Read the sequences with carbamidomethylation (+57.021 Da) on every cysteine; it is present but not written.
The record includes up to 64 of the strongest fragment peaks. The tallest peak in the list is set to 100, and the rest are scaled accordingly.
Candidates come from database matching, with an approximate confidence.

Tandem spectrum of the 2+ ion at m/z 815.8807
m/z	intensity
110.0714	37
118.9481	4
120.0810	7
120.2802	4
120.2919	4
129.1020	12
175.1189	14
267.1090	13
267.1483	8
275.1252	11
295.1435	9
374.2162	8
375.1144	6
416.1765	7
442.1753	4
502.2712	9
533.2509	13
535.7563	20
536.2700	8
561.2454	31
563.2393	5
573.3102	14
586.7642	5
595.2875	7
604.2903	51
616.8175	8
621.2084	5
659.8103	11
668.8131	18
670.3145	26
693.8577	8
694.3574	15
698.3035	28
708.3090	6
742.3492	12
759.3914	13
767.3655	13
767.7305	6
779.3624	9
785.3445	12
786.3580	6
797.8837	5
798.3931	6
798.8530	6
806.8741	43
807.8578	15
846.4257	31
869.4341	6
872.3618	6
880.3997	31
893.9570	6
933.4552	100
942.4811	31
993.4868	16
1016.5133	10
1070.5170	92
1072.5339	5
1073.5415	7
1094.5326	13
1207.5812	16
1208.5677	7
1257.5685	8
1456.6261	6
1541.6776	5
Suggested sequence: FFEHHSSWAQAQR, probability 0.99
Calculated mass: 1629.7437 Da | Precursor error: +1.9 ppm | Cleavages seen: 11 of 12 | Protein's organism: Mus musculus | Order not shown by the fragments: A11-Q12
Peak identities:
110.0714	37	imm. H
118.9481	4	n/a
120.0810	7	imm. F
120.2802	4	n/a
120.2919	4	n/a
129.1020	12	n/a
175.1189	14	y1
267.1090	13	internal EH
267.1483	8	a2
275.1252	11	internal HH
295.1435	9	b2
374.2162	8	y3
375.1144	6	n/a
416.1765	7	n/a
442.1753	4	n/a
502.2712	9	y4
533.2509	13	a4
535.7563	20	y9 2+
536.2700	8	n/a
561.2454	31	b4
563.2393	5	n/a
573.3102	14	y5
586.7642	5	n/a
595.2875	7	y10-H2O 2+
604.2903	51	y10 2+
616.8175	8	n/a
621.2084	5	n/a
659.8103	11	y11-H2O 2+
668.8131	18	y11 2+
670.3145	26	a5
693.8577	8	n/a
694.3574	15	n/a
698.3035	28	b5
708.3090	6	n/a
742.3492	12	y12 2+
759.3914	13	y6
767.3655	13	n/a
767.7305	6	n/a
779.3624	9	n/a
785.3445	12	b6
786.3580	6	n/a
797.8837	5	n/a
798.3931	6	n/a
798.8530	6	n/a
806.8741	43	precursor-H2O 2+
807.8578	15	n/a
846.4257	31	y7
869.4341	6	n/a
872.3618	6	b7
880.3997	31	n/a
893.9570	6	n/a
933.4552	100	y8
942.4811	31	n/a
993.4868	16	n/a
1016.5133	10	n/a
1070.5170	92	y9
1072.5339	5	n/a
1073.5415	7	n/a
1094.5326	13	n/a
1207.5812	16	y10
1208.5677	7	n/a
1257.5685	8	b10
1456.6261	6	b12
1541.6776	5	n/a
Further peaks fit a co-eluting peptide: DSGDYTITAENSSGSK (2+), giving b4 375.1144, y9 880.3997, y10 993.4868, y11 1094.5326

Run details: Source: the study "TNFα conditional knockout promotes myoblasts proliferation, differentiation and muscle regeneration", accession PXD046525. The biological source of the sample is Mus musculus. Sample details: material: primary myoblasts; genotype: floxed control (Tnf flox); time: 2 days differentiation; extract: nuclear protein fraction. Peptides were generated by digestion with trypsin. Tandem mass spectra were obtained on Orbitrap Exploris 480 by means of HCD fragmentation.